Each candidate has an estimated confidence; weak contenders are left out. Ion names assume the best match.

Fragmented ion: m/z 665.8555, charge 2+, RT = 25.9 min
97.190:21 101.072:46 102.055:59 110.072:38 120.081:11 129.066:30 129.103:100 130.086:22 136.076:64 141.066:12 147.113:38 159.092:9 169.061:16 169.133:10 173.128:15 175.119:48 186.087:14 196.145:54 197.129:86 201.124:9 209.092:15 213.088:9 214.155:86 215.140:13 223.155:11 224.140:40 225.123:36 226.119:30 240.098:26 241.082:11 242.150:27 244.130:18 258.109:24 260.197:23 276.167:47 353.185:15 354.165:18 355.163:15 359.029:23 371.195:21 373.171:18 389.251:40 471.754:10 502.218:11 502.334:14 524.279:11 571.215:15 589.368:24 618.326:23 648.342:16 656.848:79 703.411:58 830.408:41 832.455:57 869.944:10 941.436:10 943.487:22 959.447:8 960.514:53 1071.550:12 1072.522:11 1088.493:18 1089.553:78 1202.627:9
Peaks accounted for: 175.119 (y1 +R) | 276.167 (y2 +T) | 389.251 (y3 +L) | 502.334 (y4 +L) | 589.368 (y5 +S) | 703.411 (y6 +N) | 832.455 (y7 +E) | 960.514 (y8 +Q) | 1089.553 (y9 +E) | 242.150 (b2 +QL) | 371.195 (b3 +E) | 943.487 (y8-NH3) | 471.754 (y8-H2O++) | 1071.550 (y9-H2O) | 1072.522 (y9-NH3) | 224.140 (b2-H2O) | 225.123 (b2-NH3) | 353.185 (b3-H2O) | 354.165 (b3-NH3) | 101.072 (a1) | 214.155 (a2) | 656.848 (prec-H2O++) | 173.128 (int(SL-CO)) | 197.129 (int(LT-H2O)) | 201.124 (int(SL)) | 215.140 (int(LT)) | 240.098 (int(EQ-H2O)) | 258.109 (int(EQ)) | 102.055 (imm. E)
Putative peptide: QLEQENSLLTR (near certain)
Modified residues: none | Molecular formula: C55H95N17O21 | Matched intensity: 58% | Backbone bonds with an ion: 9 of 10 | Neutral mass: 1329.696 Da | Residues the ladder does not order: Q1-L2

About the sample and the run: The proteins underwent trypsin digestion. MS instrument: Q Exactive HF.